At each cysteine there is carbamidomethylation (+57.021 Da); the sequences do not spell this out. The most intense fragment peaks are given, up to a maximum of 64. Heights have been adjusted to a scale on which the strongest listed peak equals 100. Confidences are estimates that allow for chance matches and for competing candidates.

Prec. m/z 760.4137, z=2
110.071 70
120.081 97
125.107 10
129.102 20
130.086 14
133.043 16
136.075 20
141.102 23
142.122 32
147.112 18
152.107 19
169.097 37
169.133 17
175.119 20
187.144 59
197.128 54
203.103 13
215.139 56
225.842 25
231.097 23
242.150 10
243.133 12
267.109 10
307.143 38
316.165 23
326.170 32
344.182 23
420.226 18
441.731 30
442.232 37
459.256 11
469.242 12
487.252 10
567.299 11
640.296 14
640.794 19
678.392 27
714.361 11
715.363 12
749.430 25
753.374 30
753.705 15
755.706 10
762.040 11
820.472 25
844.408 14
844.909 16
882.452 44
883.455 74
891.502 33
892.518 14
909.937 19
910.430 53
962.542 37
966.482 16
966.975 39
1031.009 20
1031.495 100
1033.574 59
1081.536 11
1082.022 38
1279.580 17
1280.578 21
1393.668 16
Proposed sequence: ATGSGIAAAAAGLAVYR (high, 90%)
Modified residues: none
Formula: C66H110N20O21
Calculated monoisotopic mass: 1518.8154 Da
Error: -1.7 ppm
Matched intensity: 17%
Backbone bonds with an ion: 7 of 16
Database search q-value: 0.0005
Protein match: SWI/SNF complex subunit SMARCC1 (SMARCC1, Q92922)
Neutral mass: 1518.813 Da
Order taken from the database: A1-I6, G12-Y16
Fragment assignments:
- y_1, 175.119
- y_6, 678.392
- y_7, 749.430
- y_8, 820.472
- y_9, 891.502
- y_10, 962.542
- y_11, 1033.574
- b_6, 487.252
- y_3-NH3, 420.226
- b_6-H2O, 469.242
- a_6, 459.256
- imm Y, 136.075

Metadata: Sample from Homo sapiens. Sample details: strain: Expi293F; material: purified recombinant PBAF complex bound to acetylated nucleosome; treatment: DSS cross-linking with ADP-BeF3. The digest was prepared with trypsin. Instrument: Q Exactive; fragmentation: HCD.